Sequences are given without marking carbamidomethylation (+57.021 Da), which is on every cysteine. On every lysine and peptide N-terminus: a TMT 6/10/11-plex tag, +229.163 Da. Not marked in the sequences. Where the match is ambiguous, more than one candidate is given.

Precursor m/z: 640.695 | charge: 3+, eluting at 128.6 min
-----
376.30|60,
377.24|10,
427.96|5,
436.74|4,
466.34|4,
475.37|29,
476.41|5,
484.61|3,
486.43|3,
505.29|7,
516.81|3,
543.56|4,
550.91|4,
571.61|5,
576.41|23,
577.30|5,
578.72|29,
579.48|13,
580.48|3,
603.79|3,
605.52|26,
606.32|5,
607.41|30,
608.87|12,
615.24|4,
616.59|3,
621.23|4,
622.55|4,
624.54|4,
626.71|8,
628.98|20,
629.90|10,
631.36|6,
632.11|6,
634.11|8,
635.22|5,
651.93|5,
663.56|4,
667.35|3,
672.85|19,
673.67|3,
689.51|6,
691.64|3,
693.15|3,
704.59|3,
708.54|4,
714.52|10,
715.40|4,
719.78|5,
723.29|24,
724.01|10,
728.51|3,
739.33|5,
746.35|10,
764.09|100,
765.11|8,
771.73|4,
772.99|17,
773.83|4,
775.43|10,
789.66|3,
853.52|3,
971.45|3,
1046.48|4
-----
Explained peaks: 376.30: y1, 377.24: y1 isotope, 475.37: y2, 476.41: y2 isotope, 576.41: y3, 577.30: y3 isotope, 578.72: b9 2+, 607.41: b10 2+, 672.85: b11 2+, 714.52: b12-H2O 2+, 723.29: b12 2+, 764.09: b13-H2O 2+, 772.99: b13 2+, 775.43: b5
Likeliest peptide: DVSPFPVNAGMTVK
Confidence: 0.99
Modifications: only the fixed ones | Molecular formula: C81[13C]8H144N18[15N]2O24S | Theoretical neutral mass: 1919.0592 Da | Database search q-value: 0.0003 | Source protein: Dedicator of cytokinesis protein 9 (DOCK9, Q9BZ29) | Location: 1184-1197 | Stretches of unproven order: D1-F5, P6-A9

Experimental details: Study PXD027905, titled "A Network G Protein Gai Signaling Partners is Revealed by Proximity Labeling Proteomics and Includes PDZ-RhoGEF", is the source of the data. The specimen is from Homo sapiens. The study used BioID2 proximity labeling in intact cells to find proteins that selectively interact with the GTP-bound (active) form of Gαi1. Biotinylated proteins from cells expressing BioID2-tagged Gαi1 constructs, including a constitutively active mutant, were compared by TMT 10-plex quantitative proteomics. All conditions are multiplexed in one pooled, fractionated sample. The protease used was trypsin. Spectra from Orbitrap Fusion, fragmentation method CID. Low-resolution MS/MS; allow 0.5 m/z on fragment masses.